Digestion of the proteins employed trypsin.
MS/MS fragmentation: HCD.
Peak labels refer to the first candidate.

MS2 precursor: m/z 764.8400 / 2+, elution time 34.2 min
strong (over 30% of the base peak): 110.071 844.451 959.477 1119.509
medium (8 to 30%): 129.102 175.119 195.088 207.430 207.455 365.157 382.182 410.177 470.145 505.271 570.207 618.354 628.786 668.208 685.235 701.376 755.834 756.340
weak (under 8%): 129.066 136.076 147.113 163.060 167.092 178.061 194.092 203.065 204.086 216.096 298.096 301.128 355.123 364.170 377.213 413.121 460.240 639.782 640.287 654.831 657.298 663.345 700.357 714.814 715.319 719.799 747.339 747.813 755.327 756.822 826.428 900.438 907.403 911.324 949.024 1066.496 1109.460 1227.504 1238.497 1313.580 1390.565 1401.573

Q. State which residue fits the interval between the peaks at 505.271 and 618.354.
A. A difference of 113.083 is observed; it matches leucine or isoleucine (L/I), residue mass 113.084.

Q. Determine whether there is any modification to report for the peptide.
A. Yes (carbamidomethylation on C5).

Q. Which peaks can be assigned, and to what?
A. 110.071 = imm. H, 167.092 = int GH-CO, 175.119 = y(1), 195.088 = int GH, 216.096 = b(2), 298.096 = int HC[+57.0215], 377.213 = y(3), 382.182 = a(4), 410.177 = b(4), 413.121 = int HC[+57.0215]D, 470.145 = int GHC[+57.0215]D, 505.271 = y(4), 570.207 = b(5), 618.354 = y(5), 628.786 = y(10)++, 657.298 = y(11)++, 668.208 = b(6)-NH3, 685.235 = b(6), 755.834 = prec-H2O++, 844.451 = y(7), 911.324 = b(8), 959.477 = y(8), 1119.509 = y(9), 1313.580 = y(11)

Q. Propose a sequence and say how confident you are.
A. TNGHC[+57.0215]DPEIQTTR (confidence 0.99)

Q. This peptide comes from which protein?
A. CTTNBP2 N-terminal-like protein (CTTNBP2NL, Q9P2B4), residues 348 to 360.

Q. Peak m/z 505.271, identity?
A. You are looking at y(4) at m/z 505.271, which corresponds to the last 4 residues (QTTR), charge 1+.

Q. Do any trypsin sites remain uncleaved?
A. Missed sites: 0.

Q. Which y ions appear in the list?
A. y1, y3, y4, y5, y7, y8, y9, y10 and y11.